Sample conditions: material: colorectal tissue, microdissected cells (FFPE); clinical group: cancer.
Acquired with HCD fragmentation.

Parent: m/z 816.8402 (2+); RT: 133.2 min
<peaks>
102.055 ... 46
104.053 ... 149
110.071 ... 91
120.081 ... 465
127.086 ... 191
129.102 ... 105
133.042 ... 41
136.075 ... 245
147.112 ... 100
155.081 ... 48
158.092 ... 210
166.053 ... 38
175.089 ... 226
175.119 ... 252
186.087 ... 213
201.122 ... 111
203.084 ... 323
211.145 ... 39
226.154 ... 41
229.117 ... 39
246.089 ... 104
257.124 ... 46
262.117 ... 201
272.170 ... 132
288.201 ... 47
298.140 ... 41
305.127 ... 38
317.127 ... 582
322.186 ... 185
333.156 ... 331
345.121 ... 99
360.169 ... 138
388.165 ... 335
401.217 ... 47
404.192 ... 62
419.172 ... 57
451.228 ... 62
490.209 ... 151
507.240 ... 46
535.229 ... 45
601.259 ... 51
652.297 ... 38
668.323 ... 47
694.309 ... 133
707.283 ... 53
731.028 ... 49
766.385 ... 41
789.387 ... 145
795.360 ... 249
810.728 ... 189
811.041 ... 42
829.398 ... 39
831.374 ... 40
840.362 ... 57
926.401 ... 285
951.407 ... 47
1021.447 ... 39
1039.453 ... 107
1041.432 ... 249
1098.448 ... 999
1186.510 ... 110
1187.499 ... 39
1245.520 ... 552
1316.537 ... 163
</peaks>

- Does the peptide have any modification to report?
  The answer is no.

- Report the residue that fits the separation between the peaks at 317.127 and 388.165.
  The gap amounts to 71.038; the matching residue is alanine (A) at residue mass 71.037.

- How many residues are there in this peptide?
  14 amino acid residues.

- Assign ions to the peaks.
  175.119 → y1 +R
322.186 → y2 +F
451.228 → y3 +E
694.309 → y5 +NE
795.360 → y6 +T
926.401 → y7 +M
1041.432 → y8 +D
1098.448 → y9 +G
1245.520 → y10 +F
1316.537 → y11 +A
203.084 → b2 +AM
317.127 → b3 +N
388.165 → b4 +A
535.229 → b5 +F
707.283 → b7 +GD
158.092 → y1-17
175.089 → a2
360.169 → a4
507.240 → a5
186.087 → internal NA
246.089 → internal MN
333.156 → internal NAF
102.055 → imm. E
104.053 → imm. M
120.081 → imm. F

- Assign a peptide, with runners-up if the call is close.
  AMNAFGDMTNEEFR (prob. 0.99)

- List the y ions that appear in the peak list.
  y1, y2, y3, y5, y6, y7, y8, y9, y10 and y11.

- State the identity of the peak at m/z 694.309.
  m/z 694.309 corresponds to y5, i.e. the last 5 residues (NEEFR), charge 1+.

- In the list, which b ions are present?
  b2, b3, b4, b5 and b7.

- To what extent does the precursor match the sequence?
  Theoretical m/z = 816.8427, thus error = -3.0 ppm.